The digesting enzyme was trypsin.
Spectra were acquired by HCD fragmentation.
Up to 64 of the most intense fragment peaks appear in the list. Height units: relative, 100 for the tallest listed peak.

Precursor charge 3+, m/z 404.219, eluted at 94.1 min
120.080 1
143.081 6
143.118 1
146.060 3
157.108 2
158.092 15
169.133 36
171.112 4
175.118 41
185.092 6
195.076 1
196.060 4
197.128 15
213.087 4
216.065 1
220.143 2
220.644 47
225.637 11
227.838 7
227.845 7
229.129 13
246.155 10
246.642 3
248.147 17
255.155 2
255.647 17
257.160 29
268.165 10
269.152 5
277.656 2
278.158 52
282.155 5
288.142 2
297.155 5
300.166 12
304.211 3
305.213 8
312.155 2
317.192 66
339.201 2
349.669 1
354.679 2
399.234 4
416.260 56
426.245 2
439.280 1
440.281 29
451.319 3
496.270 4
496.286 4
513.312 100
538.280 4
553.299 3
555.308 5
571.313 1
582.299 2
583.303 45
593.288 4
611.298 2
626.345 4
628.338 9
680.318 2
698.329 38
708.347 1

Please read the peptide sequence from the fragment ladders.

Precursor record: m/z 404.219 | charge 3+ | neutral mass 1209.635 Da.

The y series goes from the C-terminus, and its starting value is water plus a proton (19.018):
y1 175.118: +156.100 = R
y2 246.155: +71.037 = A
y3 317.192: +71.037 = A
y4 416.260: +99.068 = V
y5 513.312: +97.052 = P
y6 628.338: +115.026 = D
Remainder from the last y ion to MH+: 582.30 = a mass that would fit D + Y, or F + M, after taking off the terminal +304.21

b-ion ladder, read starting at the N-terminus, from a single proton (1.007):
b2 583.303: +582.296 = a mass that would fit D + Y, or M + M(+15.99), after taking off the terminal +304.21
b3 698.329: +115.026 = D

Result: [582.296]DPVAAR, incomplete where a mass is shown.

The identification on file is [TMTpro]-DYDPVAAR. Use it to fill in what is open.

582.296 Da is [TMTpro]-DY, whose residues add up to 582.297.
Whole peptide: calculated 1209.631 Da, measured 1209.635.

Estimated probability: 99%
Assigned peaks: 513.312 y5; 317.192 y3; 416.260 y4; 583.303 b2; 175.118 y1; 698.329 b3; 169.133 int. PV-CO; 257.160 y5^2; 197.128 int. PV; 158.092 y1-NH3; 229.129 y2-NH3; 300.166 y3-NH3; 268.165 int. PVA; 246.155 y2; 628.338 y6; 305.213 tag ion; 185.092 int. DP-CO; 143.081 int. AA; 555.308 a2; 496.286 y5-NH3; 171.112 int. VA; 213.087 int. DP; 399.234 y4-NH3; 339.201 int. PVAA; 157.108 y1-H2O; 312.155 int. DPV; 680.318 b3-H2O; 143.118 int. VA-CO